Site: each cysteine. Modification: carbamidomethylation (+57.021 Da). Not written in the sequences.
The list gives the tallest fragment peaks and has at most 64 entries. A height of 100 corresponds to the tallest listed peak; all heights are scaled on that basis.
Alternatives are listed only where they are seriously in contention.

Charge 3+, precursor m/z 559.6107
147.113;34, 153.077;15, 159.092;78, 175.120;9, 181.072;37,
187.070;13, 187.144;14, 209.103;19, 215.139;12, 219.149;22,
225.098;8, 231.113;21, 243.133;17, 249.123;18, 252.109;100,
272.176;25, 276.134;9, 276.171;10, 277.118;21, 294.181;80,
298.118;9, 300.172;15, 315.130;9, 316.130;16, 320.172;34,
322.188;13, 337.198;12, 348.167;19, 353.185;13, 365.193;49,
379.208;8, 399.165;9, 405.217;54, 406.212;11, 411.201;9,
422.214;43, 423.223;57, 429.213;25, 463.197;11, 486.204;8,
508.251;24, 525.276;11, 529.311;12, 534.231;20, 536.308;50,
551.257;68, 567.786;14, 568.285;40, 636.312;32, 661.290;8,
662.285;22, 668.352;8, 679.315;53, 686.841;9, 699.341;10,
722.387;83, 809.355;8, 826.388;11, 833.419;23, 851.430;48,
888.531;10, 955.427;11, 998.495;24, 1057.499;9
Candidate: [+43.0058]-HAIGEQFEWIEFK
ID confidence: fairly high
Also possible: none found
Modified residues: carbamylation on the N-terminus
Chemical formula: C79H109N19O22
Bond coverage: 12 of 12
Taxon: Arabidopsis thaliana
Fragment ions:
147.11 → y1 +K
294.18 → y2 +F
423.22 → y3 +E
536.31 → y4 +I
722.39 → y5 +W
851.43 → y6 +E
998.50 → y7 +F
181.07 → b1 +[+43.0058]-H
252.11 → b2 +A
365.19 → b3 +I
422.21 → b4 +G
551.26 → b5 +E
276.13 → b5(2+)
679.32 → b6 +Q
826.39 → b7 +F
955.43 → b8 +E
276.17 → y2-18
405.22 → y3-18
353.19 → y5-17(2+)
833.42 → y6-18
662.29 → b6-17
809.36 → b7-17
153.08 → a1
337.20 → a3
187.07 → GE internal
215.14 → IE-28 internal
243.13 → IE internal
249.12 → FE-28 internal
272.18 → WI-28 internal
277.12 → FE internal
298.12 → EW-18 internal
300.17 → WI internal
315.13 → GEQ internal
316.13 → EW internal
411.20 → EWI-18 internal
429.21 → EWI internal
463.20 → FEW internal
159.09 → immonium W

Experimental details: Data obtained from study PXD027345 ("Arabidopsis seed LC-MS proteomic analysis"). Source species: Arabidopsis thaliana. Experimental condition: strain: Columbia-0; material: germinating seeds; genotype: wild type; extract: total protein, chloroform/methanol precipitation, tryptic digest. The protein sample was treated with trypsin for digestion. Fragment spectra were generated by HCD and measured on Q Exactive HF.